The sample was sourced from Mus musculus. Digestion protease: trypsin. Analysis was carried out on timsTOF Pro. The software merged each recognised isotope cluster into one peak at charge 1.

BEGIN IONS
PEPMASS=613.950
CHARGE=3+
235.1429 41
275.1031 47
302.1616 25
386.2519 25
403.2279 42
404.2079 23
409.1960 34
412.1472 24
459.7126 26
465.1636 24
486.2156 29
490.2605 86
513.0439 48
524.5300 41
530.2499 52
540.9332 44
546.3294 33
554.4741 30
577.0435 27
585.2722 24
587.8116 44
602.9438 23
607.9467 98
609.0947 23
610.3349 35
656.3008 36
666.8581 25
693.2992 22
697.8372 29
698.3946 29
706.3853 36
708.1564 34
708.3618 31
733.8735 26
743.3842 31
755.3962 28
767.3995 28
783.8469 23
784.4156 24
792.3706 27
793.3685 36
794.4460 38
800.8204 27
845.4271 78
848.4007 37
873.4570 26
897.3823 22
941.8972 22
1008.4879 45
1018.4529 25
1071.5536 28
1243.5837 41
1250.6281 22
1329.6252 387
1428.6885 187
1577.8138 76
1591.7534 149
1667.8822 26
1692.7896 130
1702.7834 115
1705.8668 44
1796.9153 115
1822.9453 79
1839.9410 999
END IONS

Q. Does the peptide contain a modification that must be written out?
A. Yes, modified as follows: oxidation on M1.

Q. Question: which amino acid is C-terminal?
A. The residue is lysine (K).

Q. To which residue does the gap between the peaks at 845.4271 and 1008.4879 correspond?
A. Gap: 163.0608 | Match: tyrosine (Y) | Residue mass: 163.0633

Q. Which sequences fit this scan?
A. M[+15.9949]TYVSSFYHAFSGAQK (99%)

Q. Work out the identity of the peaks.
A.
403.23	y4+
490.26	y5+
708.36	y7+
845.43	y8+
1008.49	y9+
1329.63	y12+
1428.69	y13+
1591.75	y14+
1692.79	y15+
412.15	b3+
656.30	y12-H2O++
607.95	p-H2O+++